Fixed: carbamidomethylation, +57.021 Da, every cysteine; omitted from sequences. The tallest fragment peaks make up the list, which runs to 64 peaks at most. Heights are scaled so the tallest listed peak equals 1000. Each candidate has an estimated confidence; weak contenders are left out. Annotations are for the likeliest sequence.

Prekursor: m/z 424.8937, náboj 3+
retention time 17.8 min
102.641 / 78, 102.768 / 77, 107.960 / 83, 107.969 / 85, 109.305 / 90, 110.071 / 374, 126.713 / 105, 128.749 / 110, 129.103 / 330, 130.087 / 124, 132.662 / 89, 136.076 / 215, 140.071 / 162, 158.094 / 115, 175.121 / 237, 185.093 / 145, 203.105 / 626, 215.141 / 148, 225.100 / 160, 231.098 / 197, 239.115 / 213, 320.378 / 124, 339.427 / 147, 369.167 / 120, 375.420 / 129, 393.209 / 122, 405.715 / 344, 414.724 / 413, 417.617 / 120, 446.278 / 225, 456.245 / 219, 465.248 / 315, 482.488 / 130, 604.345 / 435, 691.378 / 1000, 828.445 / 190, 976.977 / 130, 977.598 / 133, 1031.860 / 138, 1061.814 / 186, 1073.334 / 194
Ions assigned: 110.071 [H immonium], 158.094 [y1-NH3], 175.121 [y1], 203.105 [a2], 215.141 [int. IT], 225.100 [int. HS], 231.098 [b2], 239.115 [int. TH], 405.715 [y8-H2O 2+], 414.724 [y8 2+], 446.278 [y4], 456.245 [y9-H2O 2+], 465.248 [y9 2+], 604.345 [y6], 691.378 [y7], 828.445 [y8]
Suggested sequence: TEITHSGTATVR
Chance of being right: 0.99
Competing matches: none
Modified residues: none; Formula: C52H89N17O20; Precursor error: +9.6 ppm; Matched intensity: 61%; Backbone bonds with an ion: 7 of 11; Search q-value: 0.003; Observed mass: 1271.659 Da; Peptide ends: one end was not made by the enzyme

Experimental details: Proteins were cut into peptides with trypsin. These are HCD spectra acquired on Orbitrap Fusion Lumos.